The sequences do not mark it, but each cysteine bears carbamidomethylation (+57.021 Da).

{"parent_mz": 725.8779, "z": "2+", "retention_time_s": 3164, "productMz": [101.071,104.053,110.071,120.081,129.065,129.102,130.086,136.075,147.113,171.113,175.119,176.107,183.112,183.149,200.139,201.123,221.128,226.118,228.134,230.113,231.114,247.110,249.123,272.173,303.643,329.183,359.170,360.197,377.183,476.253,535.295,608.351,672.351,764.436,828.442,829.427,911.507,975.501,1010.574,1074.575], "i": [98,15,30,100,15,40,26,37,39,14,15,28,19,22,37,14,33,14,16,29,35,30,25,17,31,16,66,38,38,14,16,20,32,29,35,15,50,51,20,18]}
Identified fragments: 120.081 imm(F) | 101.071 imm(Q) | 359.170 b3-H2O | 975.501 y8 | 911.507 y8-CH4SO | 129.102 y1-H2O | 147.113 y1 | 377.183 b3 | 200.139 int(QV-CO) | 231.114 b2-H2O | 828.442 y7 | 221.128 a2 | 672.351 y5 | 110.071 imm(H) | 230.113 int(TQ) | 130.086 y1-NH3 | 249.123 b2 | 1010.574 y9-CH4SO | 608.351 y5-CH4SO | 1074.575 y9 | 535.295 y4 | 228.134 int(QV) | 329.183 int(TQV) | 104.053 imm(M) | 476.253 b4
Top hit: FTQVFGVHQM[+15.9949]LK (0.99)
Mods: oxidation on M10 | Error: -1.8 ppm | Intensity explained: 73% | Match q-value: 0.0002 | Source protein: Transmembrane protein 186 (TMEM186, Q96B77) | Neutral mass: 1449.741 Da | Order taken from the database: F1-T2, G6-V7, Q9-L11

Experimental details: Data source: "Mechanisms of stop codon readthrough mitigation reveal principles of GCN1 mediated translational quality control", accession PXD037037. Species in the dataset: Caenorhabditis elegans and Homo sapiens. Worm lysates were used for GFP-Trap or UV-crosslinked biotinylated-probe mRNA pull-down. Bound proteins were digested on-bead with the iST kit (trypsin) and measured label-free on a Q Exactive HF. The digest was prepared with trypsin. Which instrument and fragmentation? Q Exactive HF and HCD.